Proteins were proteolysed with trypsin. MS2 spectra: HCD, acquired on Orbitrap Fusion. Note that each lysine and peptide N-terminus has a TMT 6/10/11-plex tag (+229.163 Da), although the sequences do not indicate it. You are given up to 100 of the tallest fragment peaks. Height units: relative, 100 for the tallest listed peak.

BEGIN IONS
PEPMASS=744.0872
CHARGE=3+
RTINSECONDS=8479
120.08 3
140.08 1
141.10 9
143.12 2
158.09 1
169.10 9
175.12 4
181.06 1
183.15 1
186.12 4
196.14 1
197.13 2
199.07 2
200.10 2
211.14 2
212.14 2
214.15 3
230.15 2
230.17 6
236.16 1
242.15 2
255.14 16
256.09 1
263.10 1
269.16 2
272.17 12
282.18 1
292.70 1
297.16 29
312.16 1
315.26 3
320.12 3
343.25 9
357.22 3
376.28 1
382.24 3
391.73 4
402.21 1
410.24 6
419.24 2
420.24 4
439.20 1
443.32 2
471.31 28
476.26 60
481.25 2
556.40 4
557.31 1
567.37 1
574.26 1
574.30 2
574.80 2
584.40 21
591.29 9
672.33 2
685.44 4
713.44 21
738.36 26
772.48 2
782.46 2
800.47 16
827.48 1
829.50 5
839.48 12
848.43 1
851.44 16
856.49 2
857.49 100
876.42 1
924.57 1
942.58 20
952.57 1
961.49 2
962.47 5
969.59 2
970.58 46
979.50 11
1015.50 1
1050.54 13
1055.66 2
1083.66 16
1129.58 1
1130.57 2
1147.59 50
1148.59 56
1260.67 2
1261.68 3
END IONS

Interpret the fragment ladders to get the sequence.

Precursor record: m/z 744.0872 | charge 3+ | neutral mass 2229.240 Da.

y ions, from the C-terminus, starting at water plus a proton (19.018):
y1 175.12: +156.10 = R
y2 272.17: +97.05 = P
y3 419.24: +147.07 = F
y4 476.26: +57.02 = G
y5 591.29: +115.03 = D
y6 738.36: +147.07 = F
y7 851.44: +113.08 = L/I
y8 979.50: +128.06 = Q
y9 1050.54: +71.04 = A
y10 1147.59: +97.05 = P
y11 1260.67: +113.08 = L/I
Remaining mass between the last y ion and MH+: 969.58 = a gap (residues unknown)

b ladder from the N-terminus, baseline proton = 1.007:
b1 343.25: +342.24 = L/I with the terminal +229.16
b2 471.31: +128.06 = Q
b3 584.40: +113.09 = L/I
b4 713.44: +129.04 = E
b5 800.47: +87.03 = S
b6 857.49: +57.02 = G
b7 970.58: +113.09 = L/I
b8 1083.66: +113.08 = L/I

Result: LQLESGILPAQIFDGFPR, 2229.236 Da (calculated). Telling L from I takes more than these masses.

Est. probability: 0.99
Assignments:
120.08  imm(F)
141.10  internal-PA-CO
158.09  y1-NH3
169.10  internal-PA
175.12  y1
183.15  internal-LP-CO
200.10  internal-AQ
211.14  internal-LP
214.15  internal-QL-CO
230.17  cleaved tag
242.15  internal-QL
255.14  y2-NH3
263.10  internal-FD
272.17  y2
282.18  internal-LPA
297.16  internal-PAQ
315.26  a1
320.12  internal-FDG
343.25  b1
402.21  y3-NH3
410.24  internal-LPAQ
419.24  y3
443.32  a2
471.31  b2
476.26  y4
481.25  y8-H2O^2+
556.40  a3
557.31  internal-PAQIF
567.37  b3-NH3
574.26  y5-NH3
574.30  y10^2+
574.80  y10^2+ isotope
584.40  b3
591.29  y5
672.33  internal-PAQIFD
685.44  a4
713.44  b4
738.36  y6
772.48  a5
782.46  b5-H2O
800.47  b5
829.50  a6
839.48  b6-H2O
851.44  y7
857.49  b6
942.58  a7
952.57  b7-H2O
961.49  y8-H2O
962.47  y8-NH3
970.58  b7
979.50  y8
1050.54  y9
1055.66  a8
1083.66  b8
1129.58  y10-H2O
1130.57  y10-NH3
1147.59  y10
1148.59  y10 isotope
1260.67  y11
1261.68  y11 isotope